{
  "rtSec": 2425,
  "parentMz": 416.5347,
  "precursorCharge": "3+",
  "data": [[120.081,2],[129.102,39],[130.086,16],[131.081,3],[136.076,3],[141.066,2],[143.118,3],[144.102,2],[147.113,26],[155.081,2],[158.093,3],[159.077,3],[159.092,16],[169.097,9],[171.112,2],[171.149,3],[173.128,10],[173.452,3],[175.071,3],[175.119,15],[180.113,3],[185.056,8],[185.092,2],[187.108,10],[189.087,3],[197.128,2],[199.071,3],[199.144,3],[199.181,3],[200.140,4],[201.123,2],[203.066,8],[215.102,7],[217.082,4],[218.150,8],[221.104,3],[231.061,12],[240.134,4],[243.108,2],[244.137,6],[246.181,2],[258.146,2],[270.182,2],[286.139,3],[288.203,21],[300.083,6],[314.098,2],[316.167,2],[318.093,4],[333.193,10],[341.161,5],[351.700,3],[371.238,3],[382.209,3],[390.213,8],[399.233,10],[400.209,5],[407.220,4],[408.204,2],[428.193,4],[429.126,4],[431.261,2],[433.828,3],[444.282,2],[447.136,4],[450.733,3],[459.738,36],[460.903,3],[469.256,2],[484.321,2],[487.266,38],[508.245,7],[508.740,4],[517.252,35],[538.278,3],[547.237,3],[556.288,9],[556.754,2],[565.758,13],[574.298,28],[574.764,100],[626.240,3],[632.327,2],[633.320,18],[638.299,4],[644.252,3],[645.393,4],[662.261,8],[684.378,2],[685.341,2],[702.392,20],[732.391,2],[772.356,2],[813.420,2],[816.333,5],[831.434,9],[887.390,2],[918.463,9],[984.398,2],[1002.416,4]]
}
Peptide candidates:
1) VDDSEKSPGWK: high
Modifications: none
Chemical formula: C54H82N14O20
Calculated monoisotopic mass: 1246.5830 Da
Intensity explained: 70%
Backbone bonds with an ion: 10 of 10
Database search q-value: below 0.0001
Species: [Clostridium] asparagiforme
Precursor neutral mass: 1246.582 Da
Order not fixed by the main ion series: none
Labelled peaks:
574.764: y10^2
129.102: y1-18
487.266: y4
459.738: y8^2
517.252: y9^2
574.298: y5
147.113: y1
702.392: y6
130.086: y1-17
159.092: Imm-W
565.758: y10-18^2
231.061: DD internal
187.108: a2
333.193: y2
831.434: y7
556.288: y5-18
918.463: y8
185.056: DS-18 internal
203.066: DS internal
390.213: y3
508.245: y9-18^2
215.102: b2
300.083: DDS-18 internal
244.137: y4^2
341.161: PGW internal
318.093: DDS internal
508.740: y9-17^2
217.082: SE internal
240.134: EK-18 internal
407.220: y7-18^2
428.193: SPGW internal
447.136: DDSE internal
351.700: y6^2
199.071: SE-18 internal
189.087: SE-28 internal
450.733: y8-18^2
175.071: DS-28 internal
469.256: y4-18
684.378: y6-18
185.092: SP internal
258.146: EK internal
316.167: y2-17
155.081: PG internal
813.420: y7-18

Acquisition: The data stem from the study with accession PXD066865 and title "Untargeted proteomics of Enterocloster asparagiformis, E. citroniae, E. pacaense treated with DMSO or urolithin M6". Recorded for this sample: material: cell lysate; treatment: vehicle (DMSO); time: 4 h. Protease: trypsin. The spectra were recorded on Orbitrap Fusion.